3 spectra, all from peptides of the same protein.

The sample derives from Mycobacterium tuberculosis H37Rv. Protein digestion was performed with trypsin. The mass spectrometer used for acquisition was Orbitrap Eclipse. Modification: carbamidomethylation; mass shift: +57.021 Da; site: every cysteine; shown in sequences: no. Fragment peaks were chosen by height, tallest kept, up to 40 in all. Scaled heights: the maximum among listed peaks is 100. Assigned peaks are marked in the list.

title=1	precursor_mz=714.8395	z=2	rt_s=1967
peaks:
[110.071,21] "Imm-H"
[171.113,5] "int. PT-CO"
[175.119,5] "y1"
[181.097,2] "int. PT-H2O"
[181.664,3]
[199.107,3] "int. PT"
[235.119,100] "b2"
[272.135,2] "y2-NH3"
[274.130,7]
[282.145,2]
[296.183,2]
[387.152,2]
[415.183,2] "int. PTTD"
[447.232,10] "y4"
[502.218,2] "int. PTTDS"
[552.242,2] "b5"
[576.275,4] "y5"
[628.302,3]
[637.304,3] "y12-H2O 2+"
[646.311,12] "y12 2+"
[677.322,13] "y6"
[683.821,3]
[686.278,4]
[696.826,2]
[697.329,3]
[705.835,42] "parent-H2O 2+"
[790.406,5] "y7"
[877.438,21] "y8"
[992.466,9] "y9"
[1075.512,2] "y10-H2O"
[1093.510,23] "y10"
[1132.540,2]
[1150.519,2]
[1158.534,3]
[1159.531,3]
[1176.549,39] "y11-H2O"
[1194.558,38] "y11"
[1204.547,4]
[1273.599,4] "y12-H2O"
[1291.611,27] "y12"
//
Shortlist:
1) HPTTDSLTESANR [0.99]

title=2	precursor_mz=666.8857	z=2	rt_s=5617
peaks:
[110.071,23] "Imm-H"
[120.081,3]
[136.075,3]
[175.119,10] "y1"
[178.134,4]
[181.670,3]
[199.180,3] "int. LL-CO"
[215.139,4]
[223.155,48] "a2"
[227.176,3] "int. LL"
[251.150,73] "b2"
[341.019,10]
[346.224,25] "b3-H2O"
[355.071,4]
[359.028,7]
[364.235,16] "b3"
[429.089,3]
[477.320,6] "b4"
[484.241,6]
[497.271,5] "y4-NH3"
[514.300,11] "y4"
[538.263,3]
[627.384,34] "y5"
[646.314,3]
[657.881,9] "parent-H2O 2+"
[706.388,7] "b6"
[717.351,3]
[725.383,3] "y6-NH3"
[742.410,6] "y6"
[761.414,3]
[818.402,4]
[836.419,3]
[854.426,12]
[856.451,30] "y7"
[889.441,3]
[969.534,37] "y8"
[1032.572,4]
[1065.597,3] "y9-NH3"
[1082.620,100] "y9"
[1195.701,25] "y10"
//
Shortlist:
1) HLLINDLPIER [0.99]

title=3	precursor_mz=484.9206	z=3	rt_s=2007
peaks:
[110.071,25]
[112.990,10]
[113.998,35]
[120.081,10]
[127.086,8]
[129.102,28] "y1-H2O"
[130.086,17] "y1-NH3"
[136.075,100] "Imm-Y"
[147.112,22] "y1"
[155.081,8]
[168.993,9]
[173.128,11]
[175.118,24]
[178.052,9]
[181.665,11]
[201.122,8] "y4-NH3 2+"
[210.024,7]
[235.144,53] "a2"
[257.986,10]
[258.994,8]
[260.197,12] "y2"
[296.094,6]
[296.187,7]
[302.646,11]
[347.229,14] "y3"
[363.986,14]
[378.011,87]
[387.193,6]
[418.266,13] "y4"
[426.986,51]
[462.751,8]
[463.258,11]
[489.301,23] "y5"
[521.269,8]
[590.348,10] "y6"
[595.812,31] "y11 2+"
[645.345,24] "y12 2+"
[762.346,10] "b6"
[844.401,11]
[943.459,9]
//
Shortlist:
1) YVNRDNTTAASLK [0.99]

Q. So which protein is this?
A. Conserved protein (Rv0831c, O53842).

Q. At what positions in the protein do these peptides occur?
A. HPTTDSLTESANR (25-37), HLLINDLPIER (41-51), YVNRDNTTAASLK (77-89).

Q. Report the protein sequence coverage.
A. Residues covered: 37; residues in the protein: 271; coverage: 14%.